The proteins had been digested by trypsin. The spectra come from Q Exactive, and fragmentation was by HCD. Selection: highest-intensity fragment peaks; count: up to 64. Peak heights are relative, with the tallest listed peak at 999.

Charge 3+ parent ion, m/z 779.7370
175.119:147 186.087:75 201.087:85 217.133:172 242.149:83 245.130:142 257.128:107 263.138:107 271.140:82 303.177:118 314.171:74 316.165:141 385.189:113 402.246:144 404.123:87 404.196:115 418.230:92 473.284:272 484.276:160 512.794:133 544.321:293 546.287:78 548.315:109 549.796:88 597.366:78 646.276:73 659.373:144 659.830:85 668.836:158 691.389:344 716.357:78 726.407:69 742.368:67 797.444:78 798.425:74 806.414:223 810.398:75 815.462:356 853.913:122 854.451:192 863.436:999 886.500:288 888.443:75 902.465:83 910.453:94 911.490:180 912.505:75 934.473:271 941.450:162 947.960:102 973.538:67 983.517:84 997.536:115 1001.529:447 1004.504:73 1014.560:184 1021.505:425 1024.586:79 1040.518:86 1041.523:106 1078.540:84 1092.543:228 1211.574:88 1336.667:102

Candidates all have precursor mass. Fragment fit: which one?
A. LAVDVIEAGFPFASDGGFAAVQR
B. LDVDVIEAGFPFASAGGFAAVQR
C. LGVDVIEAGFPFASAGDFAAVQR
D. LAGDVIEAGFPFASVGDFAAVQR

Answer: C
Matched b and y ions by option: 7 for A, 6 for B, 19 for C and 9 for D.

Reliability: 99%
Labelled peaks: 175.12 y1+, 201.09 internal-EA, 217.13 internal-FP-CO, 242.15 internal-AAV, 245.13 internal-FP, 303.18 y2+, 314.17 internal-VDV, 316.17 internal-PFA, 402.25 y3+, 473.28 y4+, 484.28 b5+, 544.32 y5+, 597.37 b6+, 659.83 y13-H2O++, 668.84 y13++, 691.39 y6+, 726.41 b7+, 742.37 y14++, 797.44 b8+, 806.41 y7+, 863.44 y8+, 934.47 y9+, 973.54 a10+, 983.52 b10-H2O+, 1001.53 b10+, 1021.51 y10+, 1092.54 y11+, 1336.67 y13+